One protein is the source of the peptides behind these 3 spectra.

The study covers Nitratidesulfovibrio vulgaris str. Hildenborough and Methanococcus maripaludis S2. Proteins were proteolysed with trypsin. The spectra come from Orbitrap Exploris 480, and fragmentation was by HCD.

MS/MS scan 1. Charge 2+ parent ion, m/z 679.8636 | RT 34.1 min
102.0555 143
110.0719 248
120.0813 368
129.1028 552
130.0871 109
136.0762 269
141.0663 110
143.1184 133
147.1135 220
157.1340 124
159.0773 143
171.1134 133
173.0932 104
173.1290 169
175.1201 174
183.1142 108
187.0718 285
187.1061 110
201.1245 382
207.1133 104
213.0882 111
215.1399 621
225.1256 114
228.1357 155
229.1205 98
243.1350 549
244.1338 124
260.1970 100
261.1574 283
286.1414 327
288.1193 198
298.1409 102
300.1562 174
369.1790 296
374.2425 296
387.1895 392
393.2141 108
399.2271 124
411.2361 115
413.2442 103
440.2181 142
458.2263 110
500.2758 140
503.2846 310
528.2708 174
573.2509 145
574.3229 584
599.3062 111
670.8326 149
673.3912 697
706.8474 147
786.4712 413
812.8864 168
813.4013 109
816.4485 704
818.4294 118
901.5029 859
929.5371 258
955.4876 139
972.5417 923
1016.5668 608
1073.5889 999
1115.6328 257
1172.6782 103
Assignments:
- 147.1135: y1 +K
- 261.1574: y2 +N
- 374.2425: y3 +L
- 503.2846: y4 +E
- 574.3229: y5 +A
- 673.3912: y6 +V
- 786.4712: y7 +I
- 901.5029: y8 +D
- 972.5417: y9 +A
- 1073.5889: y10 +T
- 187.0718: b2 +AD
- 286.1414: b3 +V
- 387.1895: b4 +T
- 458.2263: b5 +A
- 573.2509: b6 +D
- 129.1028: y1-H2O
- 130.0871: y1-NH3
- 369.1790: b4-H2O
- 440.2181: b5-H2O
- 159.0773: a2
- 143.1184: int(VA-CO)
- 171.1134: int(VA)
- 173.0932: int(TA)
- 173.1290: int(VT-CO)
- 183.1142: int(VT-H2O)
- 201.1245: int(VT)
- 228.1357: int(LN)
- 229.1205: int(DI)
- 288.1193: int(TAD)
- 300.1562: int(ADI)
- 399.2271: int(ADIV)
- 413.2442: int(IVAE)
- 102.0555: imm. E
Proposed sequence: ADVTADIVAELNK (very high, 99%)
Apparently also in the isolation window: ELVSLGQELELK, 2+, precursor 679.39. Ions: b2 243.1350, y2 260.1970, y7 816.4485, y8 929.5371, y9 1016.5668, y10 1115.6328

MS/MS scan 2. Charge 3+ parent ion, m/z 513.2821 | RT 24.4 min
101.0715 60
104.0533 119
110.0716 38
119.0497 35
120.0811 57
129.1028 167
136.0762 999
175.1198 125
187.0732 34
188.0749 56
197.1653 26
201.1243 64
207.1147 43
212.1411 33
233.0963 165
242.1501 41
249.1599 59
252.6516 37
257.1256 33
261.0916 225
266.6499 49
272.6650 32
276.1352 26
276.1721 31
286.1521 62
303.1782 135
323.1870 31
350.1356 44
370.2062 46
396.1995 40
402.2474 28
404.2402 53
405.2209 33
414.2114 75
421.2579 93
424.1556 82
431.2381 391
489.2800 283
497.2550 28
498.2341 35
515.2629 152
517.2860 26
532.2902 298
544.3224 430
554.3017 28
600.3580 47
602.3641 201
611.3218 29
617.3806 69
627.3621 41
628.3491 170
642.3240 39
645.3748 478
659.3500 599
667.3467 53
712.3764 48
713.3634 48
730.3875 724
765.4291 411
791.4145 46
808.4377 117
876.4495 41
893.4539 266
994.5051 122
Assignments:
- 175.1198: y1 +R
- 303.1782: y2 +Q
- 431.2381: y3 +Q
- 544.3224: y4 +L
- 272.6650: y4^2
- 659.3500: y5 +D
- 730.3875: y6 +A
- 893.4539: y7 +Y
- 276.1721: b2 +KF
- 532.2902: b4 +QQ
- 266.6499: b4^2
- 645.3748: b5 +L
- 323.1870: b5^2
- 808.4377: b6 +Y
- 994.5051: b8 +AD
- 554.3017: b9^2 +L
- 286.1521: y2-NH3
- 414.2114: y3-NH3
- 642.3240: y5-NH3
- 712.3764: y6-H2O
- 713.3634: y6-NH3
- 515.2629: b4-NH3
- 627.3621: b5-H2O
- 628.3491: b5-NH3
- 791.4145: b6-NH3
- 617.3806: a5
- 187.0732: int(AD)
- 242.1501: int(QL)
- 257.1256: int(QQ)
- 276.1352: int(FQ)
- 350.1356: int(YAD)
- 101.0715: imm. Q
- 120.0811: imm. F
- 136.0762: imm. Y
Proposed sequence: KFQQLYADLQQR (high, 90%)

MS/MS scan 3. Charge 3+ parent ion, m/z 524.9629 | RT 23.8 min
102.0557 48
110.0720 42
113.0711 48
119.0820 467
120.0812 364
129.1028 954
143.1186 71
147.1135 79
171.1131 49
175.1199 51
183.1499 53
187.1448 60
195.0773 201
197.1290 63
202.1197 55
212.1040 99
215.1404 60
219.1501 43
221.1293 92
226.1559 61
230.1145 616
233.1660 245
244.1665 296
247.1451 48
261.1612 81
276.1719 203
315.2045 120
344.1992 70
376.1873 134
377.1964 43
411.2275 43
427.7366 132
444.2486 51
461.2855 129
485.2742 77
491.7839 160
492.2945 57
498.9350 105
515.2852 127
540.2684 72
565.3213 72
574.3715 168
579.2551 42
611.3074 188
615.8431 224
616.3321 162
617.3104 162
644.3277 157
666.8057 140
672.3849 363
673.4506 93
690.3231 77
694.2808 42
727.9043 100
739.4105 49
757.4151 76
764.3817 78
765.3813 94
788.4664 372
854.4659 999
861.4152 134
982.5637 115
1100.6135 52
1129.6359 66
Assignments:
- 147.1135: y1 +K
- 244.1665: y2 +P
- 315.2045: y3 +A
- 515.2852: y5 +AE
- 644.3277: y6 +E
- 757.4151: y7 +I
- 854.4659: y8 +P
- 427.7366: y8^2
- 982.5637: y9 +K
- 491.7839: y9^2
- 615.8431: y11^2 +TF
- 672.3849: y12^2 +I
- 230.1145: b2 +TQ
- 444.2486: b4 +IT
- 1129.6359: b10
- 565.3213: b10^2
- 129.1028: y1-H2O
- 226.1559: y2-H2O
- 727.9043: y13-NH3^2
- 212.1040: b2-H2O
- 202.1197: a2
- 187.1448: int(IT-CO)
- 197.1290: int(IT-H2O)
- 215.1404: int(IT)
- 276.1719: int(FK)
- 411.2275: int(PIEA)
- 540.2684: int(PIEAE)
- 611.3074: int(PIEAEA)
- 102.0557: imm. E
- 120.0812: imm. F
Proposed sequence: TQITFKPIEAEAPK (very high, 99%)

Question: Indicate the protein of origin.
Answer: Lipoprotein, putative (DVU_1537, Q72BU7, Nitratidesulfovibrio vulgaris).

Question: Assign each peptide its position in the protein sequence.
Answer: KFQQLYADLQQR (80-91), ADVTADIVAELNK (136-148), TQITFKPIEAEAPK (149-162).

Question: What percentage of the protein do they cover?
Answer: covered=39; length=188 residues; coverage=21%